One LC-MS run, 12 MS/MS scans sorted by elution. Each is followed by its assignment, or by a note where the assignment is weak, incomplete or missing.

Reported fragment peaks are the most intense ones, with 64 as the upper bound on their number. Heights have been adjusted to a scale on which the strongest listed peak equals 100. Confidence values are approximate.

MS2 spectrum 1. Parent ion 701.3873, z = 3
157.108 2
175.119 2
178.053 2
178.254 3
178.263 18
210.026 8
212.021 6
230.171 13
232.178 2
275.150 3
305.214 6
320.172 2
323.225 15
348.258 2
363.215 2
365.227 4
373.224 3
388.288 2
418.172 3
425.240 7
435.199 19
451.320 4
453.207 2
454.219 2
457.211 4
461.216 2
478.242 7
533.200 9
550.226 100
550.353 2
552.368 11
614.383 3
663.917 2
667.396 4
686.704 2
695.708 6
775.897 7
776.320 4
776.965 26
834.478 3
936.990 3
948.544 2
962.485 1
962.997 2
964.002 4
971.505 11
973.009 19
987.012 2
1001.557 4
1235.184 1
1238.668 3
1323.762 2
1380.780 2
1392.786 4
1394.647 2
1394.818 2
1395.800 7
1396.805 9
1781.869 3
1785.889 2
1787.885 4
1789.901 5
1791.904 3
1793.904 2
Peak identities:
305.214 whole tag
320.172 b2
418.172 b3-NH3
435.199 b3
451.320 y1
533.200 b4-NH3
550.226 b4
550.353 y4²⁺
552.368 y2
614.383 y5²⁺
663.917 y6²⁺
667.396 y3
695.708 precursor-NH3³⁺
775.897 b10²⁺
776.320 b6
776.965 y8²⁺
834.478 y9²⁺
1001.557 int(PEVQK[+304.2071]D)
Possible sequences: {"RYDDPEVQK[+304.2071]DTK[+304.2071]": "99%"}
PTMs: a TMTpro tag on K9 and a TMTpro tag on K12
Protein: Stress-70 protein, mitochondrial (Hspa9, P38647)
Measured neutral mass: 2101.140 Da

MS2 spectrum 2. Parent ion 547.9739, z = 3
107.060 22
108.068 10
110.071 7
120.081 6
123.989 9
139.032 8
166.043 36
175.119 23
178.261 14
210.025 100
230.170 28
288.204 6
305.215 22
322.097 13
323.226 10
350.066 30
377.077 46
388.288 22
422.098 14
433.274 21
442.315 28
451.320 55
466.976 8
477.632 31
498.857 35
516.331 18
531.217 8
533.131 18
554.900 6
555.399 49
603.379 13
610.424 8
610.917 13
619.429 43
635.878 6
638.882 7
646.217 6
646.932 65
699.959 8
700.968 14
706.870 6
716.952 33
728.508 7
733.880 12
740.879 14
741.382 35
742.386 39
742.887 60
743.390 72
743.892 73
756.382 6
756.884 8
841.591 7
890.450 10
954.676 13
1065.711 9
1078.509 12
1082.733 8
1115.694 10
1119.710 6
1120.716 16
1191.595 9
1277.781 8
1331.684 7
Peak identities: none made
Possible sequences: unassigned
Measured neutral mass: 1640.900 Da

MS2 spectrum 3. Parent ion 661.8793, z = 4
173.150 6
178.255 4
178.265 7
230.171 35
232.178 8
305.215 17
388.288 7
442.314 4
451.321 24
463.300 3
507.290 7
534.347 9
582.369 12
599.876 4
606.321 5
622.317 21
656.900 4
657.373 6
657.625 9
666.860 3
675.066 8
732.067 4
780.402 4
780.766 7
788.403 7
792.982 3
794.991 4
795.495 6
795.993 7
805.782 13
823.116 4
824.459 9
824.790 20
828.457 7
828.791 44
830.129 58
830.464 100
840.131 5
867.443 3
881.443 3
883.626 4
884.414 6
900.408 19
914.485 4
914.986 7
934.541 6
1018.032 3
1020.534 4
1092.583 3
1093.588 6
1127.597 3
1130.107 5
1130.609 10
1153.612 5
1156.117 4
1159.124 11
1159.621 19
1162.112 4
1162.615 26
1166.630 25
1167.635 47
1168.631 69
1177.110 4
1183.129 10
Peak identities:
305.215 whole tag
442.314 y2²⁺
451.321 y1
507.290 b1
582.369 y6³⁺
599.876 y4²⁺
622.317 b2
656.900 y5²⁺
657.373 precursor-H2O⁴⁺
657.625 precursor-NH3⁴⁺
666.860 b5²⁺
675.066 y8³⁺
732.067 b9³⁺
788.403 b7²⁺
881.443 b8²⁺
883.626 y2
900.408 b4
Possible sequences: {"[+304.2071]-W[+15.9949]DYDK[+304.2071]NEWK[+304.2071]K[+304.2071]": "90%"}
PTMs: a TMTpro tag on the N-terminus, oxidation on W1, a TMTpro tag on K5, a TMTpro tag on K9 and a TMTpro tag on K10
Protein: Cytochrome c oxidase subunit 4 isoform 1, mitochondrial (Cox4i1, P19783)
Measured neutral mass: 2643.488 Da

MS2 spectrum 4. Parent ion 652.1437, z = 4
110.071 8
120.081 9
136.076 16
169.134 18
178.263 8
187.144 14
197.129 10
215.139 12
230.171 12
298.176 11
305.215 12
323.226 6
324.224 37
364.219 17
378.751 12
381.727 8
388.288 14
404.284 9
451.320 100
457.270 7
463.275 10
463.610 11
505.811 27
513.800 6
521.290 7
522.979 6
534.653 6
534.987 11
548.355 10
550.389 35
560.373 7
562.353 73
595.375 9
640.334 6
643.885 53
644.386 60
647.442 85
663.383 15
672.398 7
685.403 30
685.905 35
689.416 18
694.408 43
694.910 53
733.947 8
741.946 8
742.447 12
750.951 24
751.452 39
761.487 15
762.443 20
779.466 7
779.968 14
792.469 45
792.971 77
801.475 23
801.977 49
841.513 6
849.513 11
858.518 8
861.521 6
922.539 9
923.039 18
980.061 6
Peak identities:
136.076 imm Y
169.134 int(PV-CO)
187.144 int(TL-CO)
197.129 int(PV)
215.139 int(TL)
305.215 whole tag
324.224 y3²⁺
451.320 y1
505.811 b4²⁺
521.290 b2
550.389 y2
562.353 b5²⁺
643.885 b6²⁺
644.386 b6²⁺+i
647.442 y3
685.403 b7-H2O²⁺
685.905 b7-H2O²⁺+i
694.408 b7²⁺
694.910 b7²⁺+i
741.946 b8-H2O²⁺
742.447 b8-H2O²⁺+i
750.951 b8²⁺
751.452 b8²⁺+i
761.487 y4
792.469 b9-H2O²⁺
792.971 b9-H2O²⁺+i
801.475 b9²⁺
801.977 b9²⁺+i
922.539 b11²⁺
923.039 b11²⁺+i
Possible sequences: {"[+304.2071]-TDK[+304.2071]GIYTLTLENPVK[+304.2071] picked at isotope +1": "99%"}
PTMs: a TMTpro tag on the N-terminus, a TMTpro tag on K3 and a TMTpro tag on K15
Protein: Titin (Ttn, A2ASS6)
Measured neutral mass: 2604.546 Da (M+1 peak)

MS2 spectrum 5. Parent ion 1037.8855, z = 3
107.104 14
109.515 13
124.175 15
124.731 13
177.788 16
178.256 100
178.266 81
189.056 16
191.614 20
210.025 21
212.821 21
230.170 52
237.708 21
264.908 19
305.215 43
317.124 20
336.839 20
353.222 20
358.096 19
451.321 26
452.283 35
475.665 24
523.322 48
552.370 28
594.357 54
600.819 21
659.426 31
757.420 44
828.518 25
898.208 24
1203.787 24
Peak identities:
305.215 whole tag
451.321 y1
452.283 b1
523.322 b2
552.370 y2
594.357 b3
659.426 y6²⁺
757.420 b4
828.518 y4
Possible sequences: {"[+304.2071]-FAAYFQQGDMESN[+0.9840]GK[+304.2071]YITK[+304.2071]": "70%", "[+304.2071]-FAAYFQQGDMESNGK[+304.2071]YITK[+304.2071] picked at isotope +1": "15%"}
The extra dalton could be deamidation or an isotope peak.
Protein: Glucose-6-phosphate isomerase (Gpi, P06745)
Measured neutral mass: 3110.635 Da

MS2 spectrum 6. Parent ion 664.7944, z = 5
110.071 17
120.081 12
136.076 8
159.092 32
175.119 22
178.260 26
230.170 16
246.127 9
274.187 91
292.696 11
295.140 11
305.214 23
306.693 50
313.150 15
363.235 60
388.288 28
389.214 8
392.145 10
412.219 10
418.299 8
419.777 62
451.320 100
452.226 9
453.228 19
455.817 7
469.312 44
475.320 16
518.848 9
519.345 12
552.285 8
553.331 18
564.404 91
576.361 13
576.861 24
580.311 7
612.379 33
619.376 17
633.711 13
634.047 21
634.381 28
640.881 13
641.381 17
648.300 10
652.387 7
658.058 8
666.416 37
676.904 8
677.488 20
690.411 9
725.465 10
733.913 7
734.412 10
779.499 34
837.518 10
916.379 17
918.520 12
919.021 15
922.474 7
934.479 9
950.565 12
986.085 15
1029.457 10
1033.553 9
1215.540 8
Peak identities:
110.071 imm H
295.140 int(PTN-H2O)
305.214 whole tag
306.693 b3²⁺
313.150 int(PTN)
363.235 b4²⁺
412.219 int(PTNV)
418.299 b1
419.777 b5²⁺
451.320 y1
469.312 b6²⁺
475.320 b2
518.848 b7²⁺
519.345 b7²⁺+i
564.404 y2
576.361 b8²⁺
576.861 b8²⁺+i
612.379 b3
619.376 int(ADK[+304.2071])
633.711 b12³⁺
634.047 b12³⁺+i
634.381 b12³⁺+2i
640.881 b9²⁺
641.381 b9²⁺+i
677.488 y3
690.411 int(ADK[+304.2071]A)
725.465 b4
733.913 b11²⁺
734.412 b11²⁺+i
837.518 y4
Possible sequences: {"[+304.2071]-LGHILVVDEADK[+304.2071]APTNVTC[+57.0215]ILK[+304.2071] picked at isotope +1": "98%"}
PTMs: a TMTpro tag on the N-terminus, a TMTpro tag on K12, carbamidomethylation on C19 and a TMTpro tag on K22
Protein: von Willebrand factor A domain-containing protein 8 (Vwa8, Q8CC88)
Measured neutral mass: 3318.936 Da (M+1 peak)

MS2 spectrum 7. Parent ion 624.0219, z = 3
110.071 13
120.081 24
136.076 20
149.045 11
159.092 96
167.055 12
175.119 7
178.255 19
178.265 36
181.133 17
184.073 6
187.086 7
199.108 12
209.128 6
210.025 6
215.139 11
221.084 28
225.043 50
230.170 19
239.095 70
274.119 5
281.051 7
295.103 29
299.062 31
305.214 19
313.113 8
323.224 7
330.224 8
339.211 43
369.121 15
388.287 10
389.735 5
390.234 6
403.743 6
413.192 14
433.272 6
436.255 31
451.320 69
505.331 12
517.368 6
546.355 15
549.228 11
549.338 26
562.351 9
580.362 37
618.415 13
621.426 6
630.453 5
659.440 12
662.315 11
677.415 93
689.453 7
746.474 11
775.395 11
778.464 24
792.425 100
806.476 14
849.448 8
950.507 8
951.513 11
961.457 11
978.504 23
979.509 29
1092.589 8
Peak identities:
159.092 imm W
199.108 int(TP)
215.139 int(IT)
305.214 whole tag
339.211 y3²⁺
389.735 y4²⁺
390.234 y4²⁺+i
436.255 b1
451.320 y1
549.338 b2
562.351 y2-H2O
580.362 y2
677.415 y3
775.395 b4-NH3
778.464 y4
792.425 b4
950.507 a5
951.513 a5+i
978.504 b5
979.509 b5+i
Possible sequences: {"[+304.2071]-MLQDWITPEK[+304.2071] picked at isotope +1": "99%"}
PTMs: a TMTpro tag on the N-terminus and a TMTpro tag on K10
Protein: Glutamyl aminopeptidase (Enpep, P16406)
Measured neutral mass: 1869.044 Da (M+1 peak)

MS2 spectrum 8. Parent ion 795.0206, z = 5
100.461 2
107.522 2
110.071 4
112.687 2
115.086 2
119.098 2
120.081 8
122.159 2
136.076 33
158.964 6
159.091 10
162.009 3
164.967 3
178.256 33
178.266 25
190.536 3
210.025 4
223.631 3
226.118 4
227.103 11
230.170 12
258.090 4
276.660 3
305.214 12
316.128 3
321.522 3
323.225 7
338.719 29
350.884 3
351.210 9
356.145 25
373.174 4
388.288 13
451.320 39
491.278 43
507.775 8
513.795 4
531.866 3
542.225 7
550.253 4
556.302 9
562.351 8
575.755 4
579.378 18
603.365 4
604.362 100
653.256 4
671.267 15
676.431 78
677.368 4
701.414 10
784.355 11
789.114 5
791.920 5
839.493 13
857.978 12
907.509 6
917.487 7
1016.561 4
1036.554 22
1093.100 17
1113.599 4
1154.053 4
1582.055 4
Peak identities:
136.076 imm Y
159.091 imm W
226.118 int(PQ)
227.103 int(PE)
305.214 whole tag
316.128 int(EW)
338.719 y3²⁺
356.145 int(PEE)
451.320 y1
491.278 b2
542.225 int(PEEW)
550.253 int(PPPEE)
562.351 y2-NH3
579.378 y2
604.362 b3
671.267 int(PEEWE)
676.431 y3
701.414 b4
784.355 int(PEEWEL)
839.493 y4
857.978 b10²⁺
907.509 b11²⁺
917.487 int(PEEEK[+304.2071])
1016.561 int(PEEEK[+304.2071]V)
1036.554 b13²⁺
1093.100 b14²⁺
Possible sequences: {"[+304.2071]-ADLPPPEEEK[+304.2071]VEEIPEEWELYYPQK[+304.2071] picked at isotope +1": "90%"}
PTMs: a TMTpro tag on the N-terminus, a TMTpro tag on K10 and a TMTpro tag on K25
Protein: Evolutionarily conserved signaling intermediate in Toll pathway, mitochondrial (Ecsit, Q9QZH6)
Measured neutral mass: 3970.067 Da (M+1 peak)

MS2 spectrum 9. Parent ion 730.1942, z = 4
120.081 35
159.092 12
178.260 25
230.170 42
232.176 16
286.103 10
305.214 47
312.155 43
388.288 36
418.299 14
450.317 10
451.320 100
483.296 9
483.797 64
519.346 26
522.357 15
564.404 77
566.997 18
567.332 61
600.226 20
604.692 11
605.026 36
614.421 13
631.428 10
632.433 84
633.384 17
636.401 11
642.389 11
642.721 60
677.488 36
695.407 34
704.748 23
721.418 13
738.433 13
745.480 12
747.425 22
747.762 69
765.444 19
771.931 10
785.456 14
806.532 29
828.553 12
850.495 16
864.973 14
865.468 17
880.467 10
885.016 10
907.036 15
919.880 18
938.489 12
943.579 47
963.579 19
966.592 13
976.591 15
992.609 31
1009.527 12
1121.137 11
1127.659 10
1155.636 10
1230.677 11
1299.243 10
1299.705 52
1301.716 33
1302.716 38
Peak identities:
159.092 imm W
305.214 whole tag
451.320 y1
483.797 b3²⁺
564.404 y2
567.332 b7³⁺
605.026 b8³⁺
642.721 b9³⁺
677.488 y3
704.748 b10³⁺
747.762 b11³⁺
785.456 b12³⁺
806.532 y4
850.495 b7²⁺
907.036 b8²⁺
963.579 b9²⁺
966.592 b3
976.591 y11²⁺
992.609 y5
1121.137 b11²⁺
Possible sequences: {"[+304.2071]-K[+304.2071]NN[+0.9840]GK[+304.2071]EDLIWEILK[+304.2071]": "95%"}
PTMs: a TMTpro tag on the N-terminus, a TMTpro tag on K1, deamidation on N3, a TMTpro tag on K5 and a TMTpro tag on K14
Protein: Serotransferrin (Tf, Q921I1)
Measured neutral mass: 2916.748 Da

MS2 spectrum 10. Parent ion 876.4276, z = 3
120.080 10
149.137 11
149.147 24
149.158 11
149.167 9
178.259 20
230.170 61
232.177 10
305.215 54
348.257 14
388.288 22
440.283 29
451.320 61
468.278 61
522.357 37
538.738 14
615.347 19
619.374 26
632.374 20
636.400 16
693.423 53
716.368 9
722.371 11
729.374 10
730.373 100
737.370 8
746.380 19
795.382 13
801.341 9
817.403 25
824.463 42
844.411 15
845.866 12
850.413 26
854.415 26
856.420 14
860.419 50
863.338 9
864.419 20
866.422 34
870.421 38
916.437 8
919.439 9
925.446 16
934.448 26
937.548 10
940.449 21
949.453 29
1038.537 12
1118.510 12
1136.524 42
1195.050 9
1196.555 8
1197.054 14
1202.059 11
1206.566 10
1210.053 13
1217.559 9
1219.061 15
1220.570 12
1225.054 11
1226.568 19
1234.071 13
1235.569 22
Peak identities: none made
Possible sequences: none found
Measured neutral mass: 2626.261 Da

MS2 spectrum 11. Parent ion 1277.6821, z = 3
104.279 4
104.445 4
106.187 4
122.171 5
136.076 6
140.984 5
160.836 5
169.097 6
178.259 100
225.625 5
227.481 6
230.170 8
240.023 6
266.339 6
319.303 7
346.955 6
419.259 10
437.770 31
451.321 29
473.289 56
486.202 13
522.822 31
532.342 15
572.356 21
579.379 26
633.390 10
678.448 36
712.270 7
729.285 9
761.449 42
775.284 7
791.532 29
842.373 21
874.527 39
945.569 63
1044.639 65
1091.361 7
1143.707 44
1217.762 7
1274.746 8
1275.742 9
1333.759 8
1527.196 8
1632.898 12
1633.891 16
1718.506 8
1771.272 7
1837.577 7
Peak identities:
136.076 imm Y
169.097 int(PA)
419.259 b1
451.321 y1
486.202 int(PAMAD)
532.342 b2
579.379 y2
633.390 b3
678.448 y3
761.449 b4
791.532 y4
874.527 b5
945.569 b6
1044.639 b7
1143.707 b8
1274.746 b9
1275.742 b9+i
1333.759 y9
1632.898 y12
1633.891 y12+i
Possible sequences: {"[+304.2071]-NITQIAVVMGSC[+57.0215]TAGGAYVPAMADENIIVQK[+304.2071] picked at isotope +1": "99%"}
PTMs: a TMTpro tag on the N-terminus, carbamidomethylation on C12 and a TMTpro tag on K31
Protein: Methylcrotonoyl-CoA carboxylase beta chain, mitochondrial (Mccc2, Q3ULD5)
Measured neutral mass: 3830.024 Da (M+1 peak)

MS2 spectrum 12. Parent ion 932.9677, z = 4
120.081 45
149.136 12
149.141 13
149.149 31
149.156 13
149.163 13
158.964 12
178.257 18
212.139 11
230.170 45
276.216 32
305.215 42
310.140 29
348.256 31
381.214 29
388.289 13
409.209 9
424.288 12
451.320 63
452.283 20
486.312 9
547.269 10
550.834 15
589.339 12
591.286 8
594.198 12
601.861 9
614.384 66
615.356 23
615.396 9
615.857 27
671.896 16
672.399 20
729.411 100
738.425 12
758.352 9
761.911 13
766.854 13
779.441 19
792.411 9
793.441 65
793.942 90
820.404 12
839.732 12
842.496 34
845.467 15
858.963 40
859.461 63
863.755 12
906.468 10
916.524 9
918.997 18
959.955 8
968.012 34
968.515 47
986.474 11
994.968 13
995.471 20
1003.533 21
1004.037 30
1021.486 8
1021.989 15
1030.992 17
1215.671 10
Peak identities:
120.081 imm F
305.215 whole tag
310.140 int(PPD)
409.209 int(PPDV)
424.288 a1
451.320 y1
452.283 b1
486.312 b3²⁺
550.834 b4²⁺
614.384 y2
615.356 b5²⁺
615.857 b5²⁺+i
671.896 b6²⁺
672.399 b6²⁺+i
729.411 y3
761.911 y11²⁺
842.496 y4
986.474 b11-NH3²⁺
1021.989 b12-NH3²⁺
Possible sequences: {"[+304.2071]-FSK[+304.2071]EEIDQM[+15.9949]FAAFPPDVTGNLDYK[+304.2071] plus a calcium ion in place of two protons (+37.947 Da), site not determined": "90%"}
Protein: Myosin regulatory light chain 2, ventricular/cardiac muscle isoform (Myl2, P51667)
Measured neutral mass: 3727.842 Da

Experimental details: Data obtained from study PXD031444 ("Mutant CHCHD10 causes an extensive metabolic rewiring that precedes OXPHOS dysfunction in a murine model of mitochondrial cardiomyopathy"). The sample was sourced from Mus musculus. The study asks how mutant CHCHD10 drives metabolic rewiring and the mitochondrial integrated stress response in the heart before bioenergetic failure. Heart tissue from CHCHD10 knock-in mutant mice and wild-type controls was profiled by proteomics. The sample: material: heart. Enzyme: trypsin. Instrument: Orbitrap Fusion Lumos; fragmentation: HCD.